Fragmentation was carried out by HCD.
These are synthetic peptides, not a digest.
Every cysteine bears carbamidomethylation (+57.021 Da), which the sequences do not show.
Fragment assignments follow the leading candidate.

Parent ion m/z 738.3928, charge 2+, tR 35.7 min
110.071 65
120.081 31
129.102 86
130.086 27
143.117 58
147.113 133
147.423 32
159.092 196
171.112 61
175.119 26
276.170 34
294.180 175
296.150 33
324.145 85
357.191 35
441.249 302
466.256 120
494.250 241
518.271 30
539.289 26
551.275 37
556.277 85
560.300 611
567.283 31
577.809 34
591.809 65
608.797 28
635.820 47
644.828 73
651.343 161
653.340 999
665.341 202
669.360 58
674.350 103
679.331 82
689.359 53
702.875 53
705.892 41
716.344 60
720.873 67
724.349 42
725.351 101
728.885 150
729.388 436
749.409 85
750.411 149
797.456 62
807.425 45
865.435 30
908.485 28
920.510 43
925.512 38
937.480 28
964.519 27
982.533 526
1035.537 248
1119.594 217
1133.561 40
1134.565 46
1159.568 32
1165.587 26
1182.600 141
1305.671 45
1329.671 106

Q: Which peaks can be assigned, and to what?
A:
110.071,immonium H
120.081,immonium F
129.102,y1-H2O
130.086,y1-NH3
143.117,a2
147.113,y1
159.092,immonium W
171.112,b2
276.170,y2-H2O
294.180,y2
296.150,int. WH-CO
324.145,int. WH
357.191,b3
441.249,y3
466.256,a4
494.250,b4
518.271,b9²⁺
551.275,b5
556.277,y4
560.300,y9²⁺
591.809,b10²⁺
644.828,y10-NH3²⁺
651.343,y5-H2O
653.340,y10²⁺
665.341,b11²⁺
669.360,y5
679.331,b6
702.875,y11²⁺
729.388,precursor-H2O²⁺
797.456,y6
807.425,b7
908.485,y7-NH3
920.510,b8
925.512,y7
964.519,y8-H2O
982.533,y8
1035.537,b9
1119.594,y9
1165.587,b10-NH3
1182.600,b10
1305.671,y10
1329.671,b11

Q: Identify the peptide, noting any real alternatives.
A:
1) AVWHGQKLDFFK, probability 0.99

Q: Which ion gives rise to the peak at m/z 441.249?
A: At m/z 441.249: y3, corresponding to the last 3 residues (FFK), charge 1+.

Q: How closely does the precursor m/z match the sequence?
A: Calculation gives m/z 738.3933, hence an error of -0.7 ppm.

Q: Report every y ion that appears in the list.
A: y1, y2, y3, y4, y5, y6, y7, y8, y9, y10 and y11.

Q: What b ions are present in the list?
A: b2, b3, b4, b5, b6, b7, b8, b9, b10 and b11.